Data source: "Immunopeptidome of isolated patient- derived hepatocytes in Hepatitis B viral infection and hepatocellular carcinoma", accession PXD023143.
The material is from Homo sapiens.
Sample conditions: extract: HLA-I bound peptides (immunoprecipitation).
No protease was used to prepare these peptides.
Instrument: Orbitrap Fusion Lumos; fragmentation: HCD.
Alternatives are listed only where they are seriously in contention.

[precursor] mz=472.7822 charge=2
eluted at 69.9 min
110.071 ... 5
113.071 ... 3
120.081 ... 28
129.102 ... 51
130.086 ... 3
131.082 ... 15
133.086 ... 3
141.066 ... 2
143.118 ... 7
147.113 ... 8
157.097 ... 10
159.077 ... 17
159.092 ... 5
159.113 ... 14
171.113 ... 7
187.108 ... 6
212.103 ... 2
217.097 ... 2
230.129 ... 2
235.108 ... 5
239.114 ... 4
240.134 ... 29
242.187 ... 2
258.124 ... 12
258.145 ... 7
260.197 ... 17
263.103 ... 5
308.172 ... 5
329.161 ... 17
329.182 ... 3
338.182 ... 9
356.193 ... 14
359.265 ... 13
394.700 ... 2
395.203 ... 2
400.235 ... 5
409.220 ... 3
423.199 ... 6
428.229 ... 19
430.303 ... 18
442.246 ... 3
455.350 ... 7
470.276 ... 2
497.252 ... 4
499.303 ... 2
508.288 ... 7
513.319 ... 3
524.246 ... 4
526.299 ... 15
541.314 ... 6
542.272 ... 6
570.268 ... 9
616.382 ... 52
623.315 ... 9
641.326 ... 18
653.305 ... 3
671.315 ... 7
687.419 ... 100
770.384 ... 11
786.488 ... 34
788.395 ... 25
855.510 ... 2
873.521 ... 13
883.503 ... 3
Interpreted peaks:
687.419 → y6
616.382 → y5
129.102 → y1-H2O
786.488 → y7
240.134 → b3-H2O
428.229 → int VAWA
430.303 → y4
329.161 → int AWA
260.197 → y2
159.077 → b2
131.082 → a2
159.113 → int SV-CO
873.521 → y8
359.265 → y3
258.124 → int AW
147.113 → y1
143.118 → int VA-CO
258.145 → b3
171.113 → int VA
187.108 → int SV
159.092 → imm. W
497.252 → b5-H2O
329.182 → b4
130.086 → y1-NH3
470.276 → int WAVL
855.510 → y8-H2O
242.187 → y2-H2O
141.066 → b2-H2O
230.129 → int AW-CO
Proposed peptides:
#1 ASVAWAVLK - high
Modifications: none; Precursor mass error: +0.8 ppm; Bond coverage: 8 of 8; Measured neutral mass: 943.550 Da; Stretches of unproven order: none
Probably co-isolated: GVFDGLHTV, 2+, precursor 472.75. Ions: b2 157.097, y3 356.193, y5 526.299, y6 641.326, y7 788.395